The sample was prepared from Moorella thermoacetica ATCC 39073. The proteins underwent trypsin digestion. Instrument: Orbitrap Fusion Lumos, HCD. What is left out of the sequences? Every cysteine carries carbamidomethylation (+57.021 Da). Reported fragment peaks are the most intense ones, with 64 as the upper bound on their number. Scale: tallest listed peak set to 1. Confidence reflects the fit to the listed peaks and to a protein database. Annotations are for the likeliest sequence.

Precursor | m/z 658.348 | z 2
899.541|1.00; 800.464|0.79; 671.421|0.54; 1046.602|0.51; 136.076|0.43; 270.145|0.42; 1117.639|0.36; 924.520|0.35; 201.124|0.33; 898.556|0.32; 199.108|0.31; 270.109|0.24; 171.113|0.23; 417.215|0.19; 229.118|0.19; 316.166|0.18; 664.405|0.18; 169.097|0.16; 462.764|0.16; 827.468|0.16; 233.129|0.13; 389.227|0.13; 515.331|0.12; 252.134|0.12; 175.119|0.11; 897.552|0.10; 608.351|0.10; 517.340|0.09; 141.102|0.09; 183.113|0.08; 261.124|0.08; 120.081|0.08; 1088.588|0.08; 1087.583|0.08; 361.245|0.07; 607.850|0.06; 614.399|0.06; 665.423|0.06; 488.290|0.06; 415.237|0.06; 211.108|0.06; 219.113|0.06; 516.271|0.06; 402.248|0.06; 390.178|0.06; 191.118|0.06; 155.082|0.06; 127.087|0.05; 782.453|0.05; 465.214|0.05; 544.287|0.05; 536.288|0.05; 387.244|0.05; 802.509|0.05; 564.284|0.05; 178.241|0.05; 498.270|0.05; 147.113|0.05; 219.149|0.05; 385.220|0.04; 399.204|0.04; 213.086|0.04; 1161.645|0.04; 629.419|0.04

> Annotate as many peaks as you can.
y1 147.113
y3 361.245
y5 517.340
y6 664.405
y7 827.468
y8 924.520
y8(2+) 462.764
y9 1087.583
b2 229.118
b2-18 211.108
a2 201.124
int PYFG 465.214
int PYFGV 564.284
F immonium 120.081
Y immonium 136.076
y9 13C 1088.588

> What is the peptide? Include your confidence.
EVYPYFGVTLK [90%]
Probable co-eluting peptide: TPAFVEGVINLR/2 at m/z 658.37, with y1 175.119, b2 199.108, b3 270.145, y3 402.248, b4 417.215, y4 515.331, y5 614.399, y6 671.421, y7 800.464, y9 1046.602, y10 1117.639